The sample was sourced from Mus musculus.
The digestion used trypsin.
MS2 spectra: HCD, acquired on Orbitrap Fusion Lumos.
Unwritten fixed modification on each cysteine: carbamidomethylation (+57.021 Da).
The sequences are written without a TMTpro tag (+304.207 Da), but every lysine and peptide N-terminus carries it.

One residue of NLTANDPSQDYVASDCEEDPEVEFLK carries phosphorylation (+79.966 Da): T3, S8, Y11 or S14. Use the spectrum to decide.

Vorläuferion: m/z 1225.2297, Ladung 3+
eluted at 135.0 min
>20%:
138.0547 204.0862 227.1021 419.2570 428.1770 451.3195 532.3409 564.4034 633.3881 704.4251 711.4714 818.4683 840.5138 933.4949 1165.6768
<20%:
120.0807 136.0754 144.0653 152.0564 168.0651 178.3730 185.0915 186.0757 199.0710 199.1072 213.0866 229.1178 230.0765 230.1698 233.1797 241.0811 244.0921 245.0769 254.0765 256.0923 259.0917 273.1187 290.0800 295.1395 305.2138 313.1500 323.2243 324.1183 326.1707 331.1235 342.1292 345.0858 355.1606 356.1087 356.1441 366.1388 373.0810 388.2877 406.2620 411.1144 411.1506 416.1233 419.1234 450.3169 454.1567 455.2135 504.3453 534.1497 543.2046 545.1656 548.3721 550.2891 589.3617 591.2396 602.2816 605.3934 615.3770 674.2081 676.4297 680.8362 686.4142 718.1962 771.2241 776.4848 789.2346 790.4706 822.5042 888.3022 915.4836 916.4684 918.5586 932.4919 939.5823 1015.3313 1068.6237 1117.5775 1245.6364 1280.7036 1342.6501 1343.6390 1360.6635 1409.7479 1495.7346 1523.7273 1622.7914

For b11 at 1523.7273 and b12 at 1622.7914, S14 gives a match and placement on Y11 gives none. S14, not S8, is consistent with b8 at 1117.5775, b10 at 1360.6635 and b11 at 1523.7273. Putting the modification on S14 matches b3 at 633.3881, b5 at 818.4683 and b6 at 933.4949; putting it on T3 does not. Site assignment: S14 (NLTANDPSQDYVAS(ph)DCEEDPEVEFLK).

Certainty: secure, 99%
Annotation: 451.3195: y1, 564.4034: y2, 711.4714: y3, 840.5138: y4, 939.5823: y5, 1068.6237: y6, 1165.6768: y7, 1280.7036: y8, 1409.7479: y9, 419.2570: b1, 532.3409: b2, 633.3881: b3, 704.4251: b4, 818.4683: b5, 933.4949: b6, 1117.5775: b8, 1245.6364: b9, 1360.6635: b10, 1523.7273: b11, 1622.7914: b12, 822.5042: y4-H2O, 615.3770: b3-H2O, 686.4142: b4-H2O, 915.4836: b6-H2O, 916.4684: b6-NH3, 1342.6501: b10-H2O, 1343.6390: b10-NH3, 504.3453: a2, 605.3934: a3, 676.4297: a4, 790.4706: a5, 1495.7346: a11, 185.0915: internal PS, 199.1072: internal PE-CO, 213.0866: internal DP, 227.1021: internal PE, 229.1178: internal EV, 230.0765: internal ND, 241.0811: internal EE-H2O, 244.0921: internal QD, 245.0769: internal ED, 259.0917: internal EE, 290.0800: internal CE, 295.1395: internal PSQ-H2O, 313.1500: internal PSQ, 324.1183: internal EDP-H2O, 326.1707: internal PEV, 331.1235: internal SQD, 342.1292: internal EDP, 419.1234: internal CEE, 428.1770: internal DPSQ, 455.2135: internal PEVE, 534.1497: internal DCEE, 591.2396: internal PSQDY, 602.2816: internal PEVEF, 120.0807: imm F, 136.0754: imm Y, 305.2138: tag ion